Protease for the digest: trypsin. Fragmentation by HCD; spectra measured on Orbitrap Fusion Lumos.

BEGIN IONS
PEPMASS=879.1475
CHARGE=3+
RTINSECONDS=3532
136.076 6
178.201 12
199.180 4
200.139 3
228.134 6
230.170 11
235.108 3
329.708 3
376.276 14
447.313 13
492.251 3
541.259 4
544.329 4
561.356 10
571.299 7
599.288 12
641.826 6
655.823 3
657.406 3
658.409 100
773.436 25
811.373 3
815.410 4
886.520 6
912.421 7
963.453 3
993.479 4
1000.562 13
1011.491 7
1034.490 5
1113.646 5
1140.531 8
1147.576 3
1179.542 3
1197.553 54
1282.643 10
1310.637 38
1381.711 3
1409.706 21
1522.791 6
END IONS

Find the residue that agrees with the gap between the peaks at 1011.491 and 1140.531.
A difference of 129.040 is observed; it matches glutamate (E), residue mass 129.043.

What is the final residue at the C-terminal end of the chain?
Lysine, i.e. K.

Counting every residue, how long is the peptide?
The peptide is 22 residues long.

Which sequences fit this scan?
{"YALNHPDTVEGLVLINIDPNAK(+229.16)": "very strong, 99%"}

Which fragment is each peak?
y1 +K(+229.16) 376.276, y2 +A 447.313, y3 +N 561.356, y4 +P 658.409, y4 2+ 329.708, y5 +D 773.436, y6 +I 886.520, y7 +N 1000.562, y8 +I 1113.646, b2 +YA 235.108, b5 +LNH 599.288, b7 +PD 811.373, b8 +T 912.421, b9 +V 1011.491, b10 +E 1140.531, b11 +G 1197.553, b12 +L 1310.637, b12 2+ 655.823, b13 +V 1409.706, b14 +L 1522.791, y3-NH3 544.329, b9-H2O 993.479, b11-H2O 1179.542, a5 571.299, a12 1282.643, a13 1381.711, int. LN-CO 200.139, int. LN 228.134, imm. Y 136.076, intact tag 230.170

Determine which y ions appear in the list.
y1, y2, y3, y4, y5, y6, y7 and y8.